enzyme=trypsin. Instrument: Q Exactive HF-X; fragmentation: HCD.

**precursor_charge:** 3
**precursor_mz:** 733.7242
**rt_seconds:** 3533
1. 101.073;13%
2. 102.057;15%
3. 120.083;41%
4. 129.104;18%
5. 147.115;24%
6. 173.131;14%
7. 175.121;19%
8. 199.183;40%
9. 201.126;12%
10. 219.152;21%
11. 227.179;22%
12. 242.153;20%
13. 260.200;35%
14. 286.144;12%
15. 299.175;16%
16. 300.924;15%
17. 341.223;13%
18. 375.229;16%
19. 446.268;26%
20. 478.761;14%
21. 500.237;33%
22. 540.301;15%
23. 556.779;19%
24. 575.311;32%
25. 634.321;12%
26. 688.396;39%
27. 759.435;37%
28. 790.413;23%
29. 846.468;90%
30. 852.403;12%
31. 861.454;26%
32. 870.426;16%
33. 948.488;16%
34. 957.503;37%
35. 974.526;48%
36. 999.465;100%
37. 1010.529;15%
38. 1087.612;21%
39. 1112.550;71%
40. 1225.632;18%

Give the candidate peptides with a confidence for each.
FVGHVGDSAELLQSALEADLK
Reliability: very high, 99%
Alternatives: none in contention

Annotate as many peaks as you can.
Imm-Q: 101.07
Imm-E: 102.06
Imm-F: 120.08
y1-H2O: 129.10
y1: 147.12
internal LL-CO: 199.18
a2: 219.15
internal LL: 227.18
internal LQ: 242.15
y2: 260.20
y3: 375.23
y4: 446.27
y9-H2O²⁺: 478.76
b10²⁺: 500.24
b5: 540.30
b11²⁺: 556.78
y5: 575.31
y6: 688.40
y7: 759.44
y8: 846.47
b9-H2O: 852.40
b9: 870.43
y9-NH3: 957.50
y9: 974.53
b10: 999.47
y10: 1087.61
b11: 1112.55
b12: 1225.63

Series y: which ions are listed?
y1, y2, y3, y4, y5, y6, y7, y8, y9 and y10.

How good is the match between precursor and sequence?
+13.1 ppm, based on a calculated m/z of 733.7146.

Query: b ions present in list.
b5, b9, b10, b11 and b12.

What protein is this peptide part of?
Oligopeptidase F (pepF, A0AB35FY78, Leuconostoc gelidum), residues 44 to 64.